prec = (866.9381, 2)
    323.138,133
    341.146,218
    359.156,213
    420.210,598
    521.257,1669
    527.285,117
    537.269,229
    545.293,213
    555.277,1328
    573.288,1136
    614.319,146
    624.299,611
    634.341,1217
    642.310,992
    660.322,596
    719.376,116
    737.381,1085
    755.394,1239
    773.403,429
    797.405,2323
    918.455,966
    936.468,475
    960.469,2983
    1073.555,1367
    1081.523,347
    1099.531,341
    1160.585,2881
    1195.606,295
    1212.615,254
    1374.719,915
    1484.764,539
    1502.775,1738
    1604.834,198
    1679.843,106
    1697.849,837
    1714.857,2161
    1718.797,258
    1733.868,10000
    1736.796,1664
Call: ETQK[+86.0368]SIYYITGESK
Match confidence: 0.90
Calculated monoisotopic mass: 1731.8567 Da | Error: +2.9 ppm | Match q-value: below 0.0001 | Precursor neutral mass: 1731.862 Da | Order taken from the database: E1-T2, G11-K14
Peaks accounted for: 341.15 [b3-H2O] | 359.16 [b3] | 420.21 [y4] | 521.26 [y5] | 545.29 [a4] | 555.28 [b4-H2O] | 573.29 [b4] | 634.34 [y6] | 642.31 [b5-H2O] | 660.32 [b5] | 755.39 [b6-H2O] | 773.40 [b6] | 797.41 [y7] | 918.46 [b7-H2O] | 936.47 [b7] | 960.47 [y8] | 1073.56 [y9] | 1081.52 [b8-H2O] | 1099.53 [b8] | 1160.59 [y10] | 1212.62 [b9] | 1374.72 [y11] | 1484.76 [y12-H2O] | 1502.78 [y12]

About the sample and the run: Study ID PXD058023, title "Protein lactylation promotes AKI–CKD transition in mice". The sample was taken from Mus musculus. Digestion: trypsin. Mass spectrometer used: timsTOF Pro. Processing: isotope clusters collapsed and converted to charge 1; other peaks left as measured.